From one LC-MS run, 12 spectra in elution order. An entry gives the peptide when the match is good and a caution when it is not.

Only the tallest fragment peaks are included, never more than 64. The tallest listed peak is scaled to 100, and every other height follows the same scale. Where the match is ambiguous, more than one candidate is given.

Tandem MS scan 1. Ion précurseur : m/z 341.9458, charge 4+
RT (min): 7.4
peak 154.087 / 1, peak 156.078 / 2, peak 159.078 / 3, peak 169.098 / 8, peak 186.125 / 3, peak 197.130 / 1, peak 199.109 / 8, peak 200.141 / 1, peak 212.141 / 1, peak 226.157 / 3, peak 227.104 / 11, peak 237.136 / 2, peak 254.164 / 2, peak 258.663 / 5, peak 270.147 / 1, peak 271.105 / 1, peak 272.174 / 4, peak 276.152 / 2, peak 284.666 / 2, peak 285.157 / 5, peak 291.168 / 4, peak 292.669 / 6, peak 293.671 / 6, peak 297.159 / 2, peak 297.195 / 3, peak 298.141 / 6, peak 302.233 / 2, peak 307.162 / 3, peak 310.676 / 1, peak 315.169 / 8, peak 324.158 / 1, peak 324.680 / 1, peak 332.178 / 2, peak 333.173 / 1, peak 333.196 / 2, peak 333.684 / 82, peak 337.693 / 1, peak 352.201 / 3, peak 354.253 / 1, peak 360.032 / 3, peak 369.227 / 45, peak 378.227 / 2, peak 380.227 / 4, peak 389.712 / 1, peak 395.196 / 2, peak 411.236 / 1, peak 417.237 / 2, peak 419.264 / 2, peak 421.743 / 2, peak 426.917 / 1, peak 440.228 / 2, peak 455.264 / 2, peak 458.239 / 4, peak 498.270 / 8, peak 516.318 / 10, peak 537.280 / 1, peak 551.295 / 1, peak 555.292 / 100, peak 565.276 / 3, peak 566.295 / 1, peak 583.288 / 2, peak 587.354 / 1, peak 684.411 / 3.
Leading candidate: PEPAKSAPAPKKGS - 90%
PTMs: none | Cleavages seen: 10 of 13 | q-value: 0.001 | Neutral mass: 1363.754 Da
Marked peaks: {"291.168": "y3", "419.264": "y4", "516.318": "y5", "258.663": "y5^2", "587.354": "y6", "684.411": "y7", "378.227": "y8^2", "421.743": "y9^2", "380.227": "y12^3", "227.104": "b2", "324.158": "b3", "395.196": "b4", "389.712": "b8^2", "332.178": "b7-H2O^2", "199.109": "a2", "337.693": "precursor-NH3^4"}

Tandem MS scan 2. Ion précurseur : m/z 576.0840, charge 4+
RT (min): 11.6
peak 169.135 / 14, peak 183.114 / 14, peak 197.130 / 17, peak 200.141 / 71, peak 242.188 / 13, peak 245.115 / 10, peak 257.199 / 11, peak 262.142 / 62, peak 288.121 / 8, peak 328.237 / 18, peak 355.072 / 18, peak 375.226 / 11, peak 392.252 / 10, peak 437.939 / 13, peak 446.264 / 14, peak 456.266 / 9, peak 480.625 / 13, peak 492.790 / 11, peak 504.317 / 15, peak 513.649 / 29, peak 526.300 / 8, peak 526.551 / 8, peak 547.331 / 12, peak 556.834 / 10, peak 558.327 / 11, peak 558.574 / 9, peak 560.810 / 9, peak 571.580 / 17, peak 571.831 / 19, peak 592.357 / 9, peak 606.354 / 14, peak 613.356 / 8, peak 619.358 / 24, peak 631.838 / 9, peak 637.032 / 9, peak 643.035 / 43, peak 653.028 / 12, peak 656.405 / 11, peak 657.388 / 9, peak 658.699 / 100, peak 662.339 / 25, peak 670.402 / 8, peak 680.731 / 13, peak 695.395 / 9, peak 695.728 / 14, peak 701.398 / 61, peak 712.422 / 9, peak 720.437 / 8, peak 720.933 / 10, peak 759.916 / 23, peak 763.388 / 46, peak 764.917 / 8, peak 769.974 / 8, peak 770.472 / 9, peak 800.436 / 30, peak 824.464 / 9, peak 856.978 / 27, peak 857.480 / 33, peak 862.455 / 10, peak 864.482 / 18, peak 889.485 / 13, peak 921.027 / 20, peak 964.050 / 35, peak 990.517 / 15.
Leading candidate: AKKPVMKGAKSGKGAVTSEALKD - 99%
PTMs: none | Cleavages seen: 14 of 22 | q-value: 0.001 | Neutral mass: 2300.307 Da
Marked peaks: {"262.142": "y2", "375.226": "y3", "446.264": "y4", "662.339": "y6", "763.388": "y7", "862.455": "y8", "990.517": "y10", "631.838": "y13^2", "759.916": "y16^2", "889.485": "y18^2", "658.699": "y20^3", "701.398": "y21^3", "526.300": "y21^4", "558.327": "y22^4", "200.141": "b2", "328.237": "b3", "392.252": "b7^2", "592.357": "b12^2", "656.405": "b13^2", "437.939": "b13^3", "720.437": "b15^2", "480.625": "b15^3", "769.974": "b16^2", "513.649": "b16^3", "547.331": "b17^3", "619.358": "b19^3", "964.050": "b20^2", "643.035": "b20^3", "680.731": "b21^3", "245.115": "y2-NH3", "183.114": "b2-NH3", "571.580": "precursor-H2O^4", "571.831": "precursor-NH3^4", "169.135": "int PV-CO", "197.130": "int PV", "242.188": "int LK", "257.199": "int KK", "288.121": "int SEA", "456.266": "int KPVM", "526.551": "y21^4 isotope", "558.574": "y22^4 isotope", "720.933": "b15^2 isotope", "770.472": "b16^2 isotope"}

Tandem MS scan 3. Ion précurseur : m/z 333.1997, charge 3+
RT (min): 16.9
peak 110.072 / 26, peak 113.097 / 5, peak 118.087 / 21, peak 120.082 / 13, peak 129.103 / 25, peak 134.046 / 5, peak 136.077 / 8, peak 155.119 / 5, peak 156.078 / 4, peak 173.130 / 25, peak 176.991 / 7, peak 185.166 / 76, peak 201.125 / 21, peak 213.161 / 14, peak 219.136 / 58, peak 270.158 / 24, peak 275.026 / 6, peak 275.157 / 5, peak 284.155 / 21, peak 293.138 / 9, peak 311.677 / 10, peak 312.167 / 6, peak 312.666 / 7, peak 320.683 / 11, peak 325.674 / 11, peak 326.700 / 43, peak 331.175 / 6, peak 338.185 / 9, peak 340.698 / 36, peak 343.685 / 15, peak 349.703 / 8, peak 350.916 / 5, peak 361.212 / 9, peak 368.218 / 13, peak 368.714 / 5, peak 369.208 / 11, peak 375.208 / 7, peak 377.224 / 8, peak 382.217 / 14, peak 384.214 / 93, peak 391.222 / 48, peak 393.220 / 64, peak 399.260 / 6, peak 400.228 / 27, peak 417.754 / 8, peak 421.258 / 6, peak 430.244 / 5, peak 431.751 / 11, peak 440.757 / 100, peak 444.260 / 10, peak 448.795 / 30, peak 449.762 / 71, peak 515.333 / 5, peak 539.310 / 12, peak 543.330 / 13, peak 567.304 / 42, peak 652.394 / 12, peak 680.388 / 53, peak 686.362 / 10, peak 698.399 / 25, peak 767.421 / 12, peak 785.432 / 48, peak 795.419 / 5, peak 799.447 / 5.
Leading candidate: VLSSRVHTV - 99%
PTMs: none | Cleavages seen: 6 of 8 | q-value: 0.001 | Neutral mass: 996.577 Da
Marked peaks: {"118.087": "y1", "219.136": "y2", "698.399": "y6", "349.703": "y6^2", "785.432": "y7", "393.220": "y7^2", "449.762": "y8^2", "213.161": "b2", "543.330": "b5", "440.757": "b8^2", "201.125": "y2-H2O", "338.185": "y3-H2O", "680.388": "y6-H2O", "340.698": "y6-H2O^2", "767.421": "y7-H2O", "384.214": "y7-H2O^2", "431.751": "b8-H2O^2", "185.166": "a2", "515.333": "a5", "331.175": "int SSR", "430.244": "int SSRV", "444.260": "int LSSR", "110.072": "imm. H"}

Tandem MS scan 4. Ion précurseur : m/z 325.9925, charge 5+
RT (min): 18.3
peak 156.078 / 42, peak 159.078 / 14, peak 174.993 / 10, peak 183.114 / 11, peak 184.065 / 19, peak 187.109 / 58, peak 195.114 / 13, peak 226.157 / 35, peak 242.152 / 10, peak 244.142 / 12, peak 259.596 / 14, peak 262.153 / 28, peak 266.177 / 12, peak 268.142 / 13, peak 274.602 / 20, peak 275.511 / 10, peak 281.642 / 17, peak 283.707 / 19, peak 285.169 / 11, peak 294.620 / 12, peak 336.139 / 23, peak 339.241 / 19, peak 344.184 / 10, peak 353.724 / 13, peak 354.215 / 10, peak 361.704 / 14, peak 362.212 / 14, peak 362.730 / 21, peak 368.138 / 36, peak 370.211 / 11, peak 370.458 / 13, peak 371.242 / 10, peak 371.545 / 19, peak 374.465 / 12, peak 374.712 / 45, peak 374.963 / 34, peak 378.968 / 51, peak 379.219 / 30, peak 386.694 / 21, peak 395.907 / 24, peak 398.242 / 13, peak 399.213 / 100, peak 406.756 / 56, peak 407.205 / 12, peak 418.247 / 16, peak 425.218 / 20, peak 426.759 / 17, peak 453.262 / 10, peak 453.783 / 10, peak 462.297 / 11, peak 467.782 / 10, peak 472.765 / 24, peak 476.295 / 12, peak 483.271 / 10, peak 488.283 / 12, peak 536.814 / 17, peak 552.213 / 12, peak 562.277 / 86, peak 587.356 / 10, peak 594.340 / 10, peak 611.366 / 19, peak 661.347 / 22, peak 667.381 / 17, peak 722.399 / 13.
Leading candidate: IQRTPKIQVYSRH - 99%
PTMs: none | Cleavages seen: 6 of 12 | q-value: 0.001 | Neutral mass: 1624.926 Da
Marked peaks: {"156.078": "y1", "399.213": "y3", "562.277": "y4", "281.642": "y4^2", "661.347": "y5", "242.152": "b2", "362.730": "b6^2", "386.694": "y6-NH3^2", "353.724": "b6-H2O^2", "354.215": "b6-NH3^2", "339.241": "int PKI", "407.205": "int YSR", "483.271": "int QRTP"}

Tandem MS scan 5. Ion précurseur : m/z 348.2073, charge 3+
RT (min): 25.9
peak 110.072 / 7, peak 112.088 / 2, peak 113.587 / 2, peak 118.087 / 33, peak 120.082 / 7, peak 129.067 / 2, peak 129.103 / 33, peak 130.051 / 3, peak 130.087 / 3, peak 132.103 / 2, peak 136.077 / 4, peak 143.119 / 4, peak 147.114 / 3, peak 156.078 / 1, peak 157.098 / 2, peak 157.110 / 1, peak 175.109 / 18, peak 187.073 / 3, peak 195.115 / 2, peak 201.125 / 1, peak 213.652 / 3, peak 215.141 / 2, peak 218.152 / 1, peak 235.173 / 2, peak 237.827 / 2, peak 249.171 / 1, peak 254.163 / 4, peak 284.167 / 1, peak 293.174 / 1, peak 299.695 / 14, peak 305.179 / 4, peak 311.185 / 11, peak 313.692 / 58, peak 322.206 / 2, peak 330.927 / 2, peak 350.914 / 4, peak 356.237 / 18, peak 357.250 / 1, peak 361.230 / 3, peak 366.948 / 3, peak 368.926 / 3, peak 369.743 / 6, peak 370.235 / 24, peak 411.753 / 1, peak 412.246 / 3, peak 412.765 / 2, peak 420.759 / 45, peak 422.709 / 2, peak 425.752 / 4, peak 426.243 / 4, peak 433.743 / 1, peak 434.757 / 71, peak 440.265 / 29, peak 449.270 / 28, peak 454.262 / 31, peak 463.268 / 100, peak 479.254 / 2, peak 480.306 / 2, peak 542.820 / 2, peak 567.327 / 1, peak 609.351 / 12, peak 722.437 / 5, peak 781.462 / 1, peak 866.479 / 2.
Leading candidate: RLRAEIEGV - 99%
PTMs: none | Cleavages seen: 6 of 8 | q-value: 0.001 | Neutral mass: 1041.600 Da
Marked peaks: {"118.087": "y1", "175.109": "y2", "213.652": "b3^2", "249.171": "b4^2", "313.692": "b5^2", "370.235": "b6^2", "434.757": "b7^2", "463.268": "b8^2", "157.098": "y2-H2O", "480.306": "b4-NH3", "609.351": "b5-NH3", "305.179": "b5-NH3^2", "722.437": "b6-NH3", "361.230": "b6-H2O^2", "425.752": "b7-H2O^2", "426.243": "b7-NH3^2", "454.262": "b8-H2O^2", "187.073": "int EG", "112.088": "imm. R-NH3"}

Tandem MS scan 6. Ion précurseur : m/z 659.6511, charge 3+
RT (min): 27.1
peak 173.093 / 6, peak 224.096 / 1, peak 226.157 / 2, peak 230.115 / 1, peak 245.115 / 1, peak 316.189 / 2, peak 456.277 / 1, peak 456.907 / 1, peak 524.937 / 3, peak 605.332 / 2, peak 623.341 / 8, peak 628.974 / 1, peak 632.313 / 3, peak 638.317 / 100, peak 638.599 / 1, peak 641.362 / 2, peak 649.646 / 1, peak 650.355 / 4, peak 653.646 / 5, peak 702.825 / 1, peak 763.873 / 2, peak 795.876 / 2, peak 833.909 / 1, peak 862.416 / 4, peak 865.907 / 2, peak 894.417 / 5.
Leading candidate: [Acetyl]-STRSVSSSSYRRM[Oxidation]FGGPG - 60%
Neutral mass: 1975.931 Da
Marked peaks: {"173.093": "y2", "230.115": "y3", "702.825": "y13^2", "795.876": "y15^2", "763.873": "y15-CH4SO^2", "865.907": "b15-NH3^2", "894.417": "b16-NH3^2", "638.317": "precursor-CH4SO^3", "653.646": "precursor-H2O^3"}

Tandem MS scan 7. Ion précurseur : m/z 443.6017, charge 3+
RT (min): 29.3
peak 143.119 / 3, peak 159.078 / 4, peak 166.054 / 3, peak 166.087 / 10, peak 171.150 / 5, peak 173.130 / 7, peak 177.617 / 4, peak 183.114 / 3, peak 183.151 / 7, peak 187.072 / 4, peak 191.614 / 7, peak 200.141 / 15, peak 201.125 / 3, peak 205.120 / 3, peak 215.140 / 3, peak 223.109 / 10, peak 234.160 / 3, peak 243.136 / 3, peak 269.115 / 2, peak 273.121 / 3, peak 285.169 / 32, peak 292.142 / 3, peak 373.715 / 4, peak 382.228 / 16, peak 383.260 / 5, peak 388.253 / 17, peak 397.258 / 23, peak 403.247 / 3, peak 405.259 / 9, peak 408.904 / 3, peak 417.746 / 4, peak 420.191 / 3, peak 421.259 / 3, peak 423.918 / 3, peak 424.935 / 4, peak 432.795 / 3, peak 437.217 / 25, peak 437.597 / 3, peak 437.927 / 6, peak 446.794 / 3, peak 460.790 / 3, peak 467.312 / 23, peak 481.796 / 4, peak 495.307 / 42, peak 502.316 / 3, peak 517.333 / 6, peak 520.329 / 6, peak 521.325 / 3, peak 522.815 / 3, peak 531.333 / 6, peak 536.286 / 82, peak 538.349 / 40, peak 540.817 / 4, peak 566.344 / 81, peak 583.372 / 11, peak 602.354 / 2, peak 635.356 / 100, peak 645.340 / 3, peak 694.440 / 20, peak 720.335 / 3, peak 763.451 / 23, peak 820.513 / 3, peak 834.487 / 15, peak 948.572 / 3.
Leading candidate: RGAPLAKVVFRD - 99%
PTMs: none | Cleavages seen: 8 of 11 | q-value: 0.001 | Neutral mass: 1327.783 Da
Marked peaks: {"437.217": "y3", "536.286": "y4", "635.356": "y5", "763.451": "y6", "382.228": "y6^2", "834.487": "y7", "417.746": "y7^2", "522.815": "y9^2", "285.169": "b3", "191.614": "b4^2", "495.307": "b5", "566.344": "b6", "694.440": "b7", "397.258": "b8^2", "446.794": "b9^2", "520.329": "b10^2", "273.121": "y2-NH3", "420.191": "y3-NH3", "373.715": "y6-NH3^2", "388.253": "b8-H2O^2", "467.312": "a5", "538.349": "a6", "437.597": "precursor-H2O^3", "437.927": "precursor-NH3^3", "200.141": "int AK", "403.247": "int VFR", "502.316": "int VVFR"}

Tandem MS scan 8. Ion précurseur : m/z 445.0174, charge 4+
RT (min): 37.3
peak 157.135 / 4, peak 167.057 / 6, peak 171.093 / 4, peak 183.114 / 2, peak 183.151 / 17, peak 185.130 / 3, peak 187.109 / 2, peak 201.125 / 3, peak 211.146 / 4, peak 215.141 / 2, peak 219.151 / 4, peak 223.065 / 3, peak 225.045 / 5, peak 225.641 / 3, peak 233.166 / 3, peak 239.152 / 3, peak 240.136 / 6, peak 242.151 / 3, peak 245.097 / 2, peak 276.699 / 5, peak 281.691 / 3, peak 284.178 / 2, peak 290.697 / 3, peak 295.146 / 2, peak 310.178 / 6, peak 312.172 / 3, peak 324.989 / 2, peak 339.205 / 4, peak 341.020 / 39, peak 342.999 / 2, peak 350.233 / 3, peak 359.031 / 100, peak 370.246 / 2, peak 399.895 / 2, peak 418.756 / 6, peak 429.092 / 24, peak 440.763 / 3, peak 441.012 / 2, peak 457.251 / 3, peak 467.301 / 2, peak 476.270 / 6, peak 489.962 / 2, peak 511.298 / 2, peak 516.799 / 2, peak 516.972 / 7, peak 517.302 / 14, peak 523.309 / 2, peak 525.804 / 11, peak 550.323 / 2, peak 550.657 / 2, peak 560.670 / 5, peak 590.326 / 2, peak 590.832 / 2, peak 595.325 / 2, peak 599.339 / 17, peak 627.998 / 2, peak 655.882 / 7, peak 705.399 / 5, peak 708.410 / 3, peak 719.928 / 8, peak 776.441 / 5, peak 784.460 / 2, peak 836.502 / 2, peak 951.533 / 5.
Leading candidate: PIQKLFVDKIREYK - 99%
PTMs: none | Cleavages seen: 11 of 13 | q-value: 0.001 | Neutral mass: 1776.040 Da
Marked peaks: {"310.178": "y2", "595.325": "y4", "708.410": "y5", "836.502": "y6", "418.756": "y6^2", "951.533": "y7", "476.270": "y7^2", "525.804": "y8^2", "599.339": "y9^2", "399.895": "y9^3", "655.882": "y10^2", "719.928": "y11^2", "560.670": "y13^3", "211.146": "b2", "339.205": "b3", "467.301": "b4", "290.697": "b5^2", "489.962": "b12^3", "516.799": "y8-H2O^2", "590.832": "y9-NH3^2", "225.641": "b4-NH3^2", "281.691": "b5-H2O^2", "183.151": "a2", "440.763": "precursor-NH3^4", "370.246": "int IQK", "441.012": "precursor-NH3^4 isotope"}

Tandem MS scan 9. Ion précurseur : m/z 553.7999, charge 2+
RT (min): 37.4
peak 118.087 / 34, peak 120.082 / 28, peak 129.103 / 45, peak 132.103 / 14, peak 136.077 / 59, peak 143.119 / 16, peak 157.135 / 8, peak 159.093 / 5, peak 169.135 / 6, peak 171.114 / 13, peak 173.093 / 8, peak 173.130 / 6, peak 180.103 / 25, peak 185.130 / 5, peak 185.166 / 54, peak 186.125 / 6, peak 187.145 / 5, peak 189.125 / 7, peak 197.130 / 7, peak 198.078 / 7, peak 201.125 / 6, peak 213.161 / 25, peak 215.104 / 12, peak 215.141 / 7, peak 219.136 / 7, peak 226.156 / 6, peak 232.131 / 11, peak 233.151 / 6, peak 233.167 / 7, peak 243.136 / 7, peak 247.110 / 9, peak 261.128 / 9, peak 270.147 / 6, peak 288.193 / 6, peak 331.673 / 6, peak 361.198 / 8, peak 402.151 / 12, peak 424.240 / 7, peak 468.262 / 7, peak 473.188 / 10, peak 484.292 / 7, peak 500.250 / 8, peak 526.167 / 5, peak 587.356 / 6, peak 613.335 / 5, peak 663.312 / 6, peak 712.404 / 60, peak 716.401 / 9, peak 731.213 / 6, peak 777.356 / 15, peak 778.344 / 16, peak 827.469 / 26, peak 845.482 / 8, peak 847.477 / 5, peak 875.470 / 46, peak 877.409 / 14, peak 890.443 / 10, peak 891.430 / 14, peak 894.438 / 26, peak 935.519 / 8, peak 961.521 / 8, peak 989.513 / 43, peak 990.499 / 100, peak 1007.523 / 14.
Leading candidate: VLDRIDYNV - 95%
PTMs: none | Cleavages seen: 6 of 8 | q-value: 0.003 | Neutral mass: 1105.585 Da
Marked peaks: {"118.087": "y1", "232.131": "y2", "894.438": "y7", "1007.523": "y8", "213.161": "b2", "484.292": "b4", "712.404": "b6", "875.470": "b7", "989.513": "b8", "215.104": "y2-NH3", "877.409": "y7-NH3", "990.499": "y8-NH3", "185.166": "a2", "847.477": "a7", "961.521": "a8", "500.250": "int DRID", "136.077": "imm. Y"}

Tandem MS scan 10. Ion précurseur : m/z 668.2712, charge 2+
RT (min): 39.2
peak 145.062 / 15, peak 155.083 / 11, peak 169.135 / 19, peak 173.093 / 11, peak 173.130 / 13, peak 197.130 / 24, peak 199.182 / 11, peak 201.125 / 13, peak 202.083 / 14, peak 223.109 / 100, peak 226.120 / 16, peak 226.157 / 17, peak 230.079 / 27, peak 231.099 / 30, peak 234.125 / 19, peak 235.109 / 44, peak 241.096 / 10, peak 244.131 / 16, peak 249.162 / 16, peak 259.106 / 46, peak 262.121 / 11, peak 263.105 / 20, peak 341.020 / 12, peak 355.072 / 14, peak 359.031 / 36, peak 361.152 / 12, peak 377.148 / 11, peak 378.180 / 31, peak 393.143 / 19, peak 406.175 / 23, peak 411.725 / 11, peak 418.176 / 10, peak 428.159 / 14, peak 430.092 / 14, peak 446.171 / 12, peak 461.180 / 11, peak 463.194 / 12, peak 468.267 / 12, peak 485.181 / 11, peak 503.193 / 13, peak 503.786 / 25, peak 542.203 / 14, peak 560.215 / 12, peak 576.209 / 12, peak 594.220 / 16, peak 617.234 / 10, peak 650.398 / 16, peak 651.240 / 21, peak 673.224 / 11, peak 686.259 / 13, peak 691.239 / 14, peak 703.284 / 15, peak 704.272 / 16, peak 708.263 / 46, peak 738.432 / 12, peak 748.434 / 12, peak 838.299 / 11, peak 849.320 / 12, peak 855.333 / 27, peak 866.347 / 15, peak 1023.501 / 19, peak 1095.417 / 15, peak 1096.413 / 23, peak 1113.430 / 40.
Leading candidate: GSNFGGGGSYNDFG - 90%
PTMs: none | Cleavages seen: 5 of 13 | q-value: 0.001 | Neutral mass: 1334.528 Da
Marked peaks: {"223.109": "y2", "145.062": "b2", "259.106": "b3", "406.175": "b4", "463.194": "b5", "1113.430": "b12", "855.333": "y9-H2O", "241.096": "b3-H2O", "446.171": "b5-NH3", "503.193": "b6-NH3", "560.215": "b7-NH3", "617.234": "b8-NH3", "703.284": "b9-H2O", "704.272": "b9-NH3", "866.347": "b10-H2O", "1095.417": "b12-H2O", "1096.413": "b12-NH3", "378.180": "a4", "202.083": "int GGS", "262.121": "int FGG", "377.148": "int NDF", "393.143": "int YND"}

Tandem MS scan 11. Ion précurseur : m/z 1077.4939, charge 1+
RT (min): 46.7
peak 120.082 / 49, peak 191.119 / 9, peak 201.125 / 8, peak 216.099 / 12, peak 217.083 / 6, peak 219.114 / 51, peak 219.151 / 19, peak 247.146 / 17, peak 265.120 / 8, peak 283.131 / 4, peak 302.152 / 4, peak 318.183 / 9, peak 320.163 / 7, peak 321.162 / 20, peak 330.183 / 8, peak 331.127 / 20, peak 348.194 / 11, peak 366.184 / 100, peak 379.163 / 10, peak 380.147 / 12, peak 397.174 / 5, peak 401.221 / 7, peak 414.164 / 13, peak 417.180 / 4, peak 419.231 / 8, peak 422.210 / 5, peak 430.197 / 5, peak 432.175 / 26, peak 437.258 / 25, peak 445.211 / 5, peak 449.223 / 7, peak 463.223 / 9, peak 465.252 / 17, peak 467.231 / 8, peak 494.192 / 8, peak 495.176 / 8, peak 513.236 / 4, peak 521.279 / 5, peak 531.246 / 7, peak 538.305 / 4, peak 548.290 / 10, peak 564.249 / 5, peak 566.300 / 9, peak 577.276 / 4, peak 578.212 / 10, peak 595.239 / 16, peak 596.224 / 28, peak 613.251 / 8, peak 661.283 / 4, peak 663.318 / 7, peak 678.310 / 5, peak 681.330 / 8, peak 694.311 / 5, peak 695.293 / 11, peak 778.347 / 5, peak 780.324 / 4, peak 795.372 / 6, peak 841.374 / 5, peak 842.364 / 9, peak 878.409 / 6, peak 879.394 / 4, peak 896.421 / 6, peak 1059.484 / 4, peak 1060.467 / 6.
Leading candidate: FAFVTDNTY - 99%
PTMs: none | Cleavages seen: 7 of 8 | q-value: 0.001 | Neutral mass: 1076.487 Da
Marked peaks: {"283.131": "y2", "397.174": "y3", "613.251": "y5", "219.114": "b2", "366.184": "b3", "465.252": "b4", "566.300": "b5", "681.330": "b6", "795.372": "b7", "896.421": "b8", "265.120": "y2-H2O", "379.163": "y3-H2O", "494.192": "y4-H2O", "495.176": "y4-NH3", "595.239": "y5-H2O", "596.224": "y5-NH3", "694.311": "y6-H2O", "695.293": "y6-NH3", "841.374": "y7-H2O", "842.364": "y7-NH3", "548.290": "b5-H2O", "663.318": "b6-H2O", "778.347": "b7-NH3", "878.409": "b8-H2O", "879.394": "b8-NH3", "191.119": "a2", "437.258": "a4", "538.305": "a5", "1059.484": "precursor-H2O", "1060.467": "precursor-NH3", "201.125": "int VT", "216.099": "int NT", "217.083": "int TD", "219.151": "int FV-CO", "247.146": "int FV", "318.183": "int AFV", "330.183": "int FVT-H2O", "331.127": "int TDN", "348.194": "int FVT", "419.231": "int AFVT", "430.197": "int VTDN", "432.175": "int TDNT", "463.223": "int FVTD", "120.082": "imm. F"}

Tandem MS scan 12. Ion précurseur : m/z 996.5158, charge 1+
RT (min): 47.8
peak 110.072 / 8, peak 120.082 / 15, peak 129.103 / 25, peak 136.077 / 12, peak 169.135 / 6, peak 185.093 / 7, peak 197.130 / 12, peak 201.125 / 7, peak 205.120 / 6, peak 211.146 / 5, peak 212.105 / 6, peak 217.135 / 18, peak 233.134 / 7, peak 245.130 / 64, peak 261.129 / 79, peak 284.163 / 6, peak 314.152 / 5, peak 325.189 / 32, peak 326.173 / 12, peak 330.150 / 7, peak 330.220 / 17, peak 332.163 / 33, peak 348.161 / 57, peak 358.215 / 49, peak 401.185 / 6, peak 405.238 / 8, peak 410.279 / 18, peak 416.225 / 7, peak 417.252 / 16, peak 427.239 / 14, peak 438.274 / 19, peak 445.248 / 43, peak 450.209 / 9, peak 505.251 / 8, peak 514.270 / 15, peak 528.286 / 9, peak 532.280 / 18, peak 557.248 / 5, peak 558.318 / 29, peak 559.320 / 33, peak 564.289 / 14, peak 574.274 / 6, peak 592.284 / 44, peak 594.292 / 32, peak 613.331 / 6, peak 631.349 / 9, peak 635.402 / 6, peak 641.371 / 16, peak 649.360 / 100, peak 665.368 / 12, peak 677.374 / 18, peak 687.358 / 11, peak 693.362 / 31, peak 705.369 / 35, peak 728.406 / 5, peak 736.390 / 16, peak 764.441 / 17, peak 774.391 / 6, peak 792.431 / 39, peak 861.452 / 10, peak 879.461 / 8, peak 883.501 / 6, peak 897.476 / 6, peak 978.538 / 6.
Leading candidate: M[Oxidation]LSPFISSV - 99%
PTMs: oxidation on M1 | Cleavages seen: 5 of 8 | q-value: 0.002 | Neutral mass: 995.509 Da
Marked peaks: {"205.120": "y2", "405.238": "y4", "649.360": "y6", "736.390": "y7", "261.129": "b2", "348.161": "b3", "592.284": "b5", "705.369": "b6", "631.349": "y6-H2O", "197.130": "b2-CH4SO", "284.163": "b3-CH4SO", "528.286": "b5-CH4SO", "574.274": "b5-H2O", "641.371": "b6-CH4SO", "687.358": "b6-H2O", "728.406": "b7-CH4SO", "774.391": "b7-H2O", "233.134": "a2", "564.289": "a5", "677.374": "a6", "314.152": "int SPF-H2O", "332.163": "int SPF", "358.215": "int PFI", "445.248": "int LSPF", "532.280": "int PFISS", "120.082": "imm. F"}

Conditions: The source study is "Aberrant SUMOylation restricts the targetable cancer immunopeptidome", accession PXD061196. The sample derives from Homo sapiens. Cells lysed in 1% CHAPS; HLA-A/B/C complexes immunopurified with W6/32 antibody, peptides eluted with 1% TFA, C18 desalted; nano-LC-MS/MS data-dependent acquisition on Orbitrap, unspecific Byonic search with netMHCpan binding assignment. Experimental condition: strain: Karpas-1106P; material: cells (cell line); health: primary mediastinal large B-cell lymphoma; extract: HLA class-I bound peptides (W6/32 immunopurification). Protease treatment was omitted before the peptides were measured. Spectra from Q Exactive, fragmentation method HCD.